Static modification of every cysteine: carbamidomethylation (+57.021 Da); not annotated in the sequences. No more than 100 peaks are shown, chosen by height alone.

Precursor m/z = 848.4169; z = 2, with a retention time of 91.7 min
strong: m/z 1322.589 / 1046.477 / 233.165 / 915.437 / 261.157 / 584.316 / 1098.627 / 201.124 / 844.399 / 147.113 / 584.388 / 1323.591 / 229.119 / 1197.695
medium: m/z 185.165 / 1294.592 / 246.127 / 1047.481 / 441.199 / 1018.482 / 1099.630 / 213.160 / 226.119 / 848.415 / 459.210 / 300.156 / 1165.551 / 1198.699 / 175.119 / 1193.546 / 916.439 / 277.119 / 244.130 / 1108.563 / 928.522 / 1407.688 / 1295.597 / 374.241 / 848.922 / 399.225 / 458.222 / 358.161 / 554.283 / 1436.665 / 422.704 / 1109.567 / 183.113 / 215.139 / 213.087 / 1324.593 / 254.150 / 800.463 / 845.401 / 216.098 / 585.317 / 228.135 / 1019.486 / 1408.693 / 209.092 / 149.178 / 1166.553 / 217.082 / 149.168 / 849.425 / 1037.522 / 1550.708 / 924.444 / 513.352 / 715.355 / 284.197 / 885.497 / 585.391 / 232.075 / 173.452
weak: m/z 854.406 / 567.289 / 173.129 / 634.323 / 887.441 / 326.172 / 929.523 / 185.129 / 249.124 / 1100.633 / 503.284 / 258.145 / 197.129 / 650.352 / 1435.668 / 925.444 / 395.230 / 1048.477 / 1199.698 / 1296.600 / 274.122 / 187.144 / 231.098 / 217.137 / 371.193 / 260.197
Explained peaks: 147.113 y(1), 244.130 y(2)-NH3, 261.157 y(2), 374.241 y(3), 422.704 b(8)^2, 458.222 b(9)^2, 503.284 y(4), 567.289 b(6)-NH3, 584.316 b(6), 585.317 b(6) isotope, 650.352 y(5), 715.355 b(7), 844.399 b(8), 845.401 b(8) isotope, 848.415 parent^2, 848.922 parent^2 isotope, 849.425 parent^2 2nd isotope, 887.441 a(9), 915.437 b(9), 916.439 b(9) isotope, 1018.482 a(10), 1019.486 a(10) isotope, 1046.477 b(10), 1047.481 b(10) isotope, 1048.477 b(10) 2nd isotope, 1165.551 a(11), 1166.553 a(11) isotope, 1193.546 b(11), 1294.592 a(12), 1295.597 a(12) isotope, 1296.600 a(12) 2nd isotope, 1322.589 b(12), 1323.591 b(12) isotope, 1324.593 b(12) 2nd isotope, 1435.668 b(13), 1436.665 b(13) isotope
Peptide candidates:
  RIAAGDMEAMFELNK	secure
Modifications: none
Monoisotopic mass: 1694.8120 Da
Precursor mass error: +4.3 ppm
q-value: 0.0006
From protein: Small ribosomal subunit protein uS14 (rpsN, Q8RIG9)
Residues: 30-44
Taxon: Fusobacterium nucleatum
Neutral mass: 1694.819 Da
Order taken from the database: R1-D6

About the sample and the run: Sample source (organism): Fusobacterium nucleatum subsp. nucleatum ATCC 23726. Sample details: strain: ATCC 23726; material: cells; genome: NZ_CP028109.1. Digest: trypsin. Which instrument and fragmentation? Orbitrap Fusion and HCD.